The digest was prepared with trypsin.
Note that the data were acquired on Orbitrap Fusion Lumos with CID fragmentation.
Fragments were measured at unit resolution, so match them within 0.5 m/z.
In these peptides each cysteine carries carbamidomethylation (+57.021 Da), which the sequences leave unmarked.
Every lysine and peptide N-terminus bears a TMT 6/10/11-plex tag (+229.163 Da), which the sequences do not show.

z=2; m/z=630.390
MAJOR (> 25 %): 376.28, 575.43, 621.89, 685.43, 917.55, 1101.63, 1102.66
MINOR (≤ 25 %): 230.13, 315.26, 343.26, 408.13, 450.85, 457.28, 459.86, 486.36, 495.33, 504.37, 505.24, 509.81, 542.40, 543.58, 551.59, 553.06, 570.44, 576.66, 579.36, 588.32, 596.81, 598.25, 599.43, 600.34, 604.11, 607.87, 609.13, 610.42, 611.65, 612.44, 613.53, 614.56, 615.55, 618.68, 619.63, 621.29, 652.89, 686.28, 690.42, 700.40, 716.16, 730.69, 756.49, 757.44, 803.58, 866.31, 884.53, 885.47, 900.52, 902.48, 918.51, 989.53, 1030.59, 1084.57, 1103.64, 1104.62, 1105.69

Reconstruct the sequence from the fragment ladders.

Given a precursor m/z of 630.390 and a charge of 2+, the neutral mass equals 1258.765 Da.

y ions: C-terminus first, starting mass water plus a proton (19.018):
y1 376.28: +357.26 = K(+229.16)
y2 504.37: +128.09 = Q
y3 575.43: +71.06 = A
y4 690.42: +114.99 = D
y5 803.58: +113.16 = L/I
y6 917.55: +113.97 = N
Spacing between the final y ion and MH+: 342.22 = L/I with the terminal +229.16

b series, read from the N-terminus, starting from a proton (1.007):
b1 343.26: +342.25 = L/I with the terminal +229.16
b2 457.28: +114.02 = N
b3 570.44: +113.16 = L/I
b4 685.43: +114.99 = D
b5 756.49: +71.06 = A
b6 884.53: +128.04 = Q
Subtract the last b ion from the whole peptide (MH+, less water): 357.23 = K(+229.16)

Matched to INLDAQK, 1258.765 Da calc. The steps do not tell L from I, so the letters chosen there are not shown by the ladders.

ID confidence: 0.99
Fragment assignments: a(1) = 315.26; b(1) = 343.26; y(1) = 376.28; b(2) = 457.28; y(2)-18 = 486.36; y(2) = 504.37; y(2) iso1 = 505.24; a(3) = 542.40; b(3) = 570.44; y(3) = 575.43; prec-18^2+ = 621.29; b(4) = 685.43; b(4) iso1 = 686.28; y(4) = 690.42; b(5) = 756.49; b(5) iso1 = 757.44; y(5) = 803.58; b(6) = 884.53; b(6) iso1 = 885.47; y(6)-17 = 900.52; y(6) = 917.55; y(6) iso1 = 918.51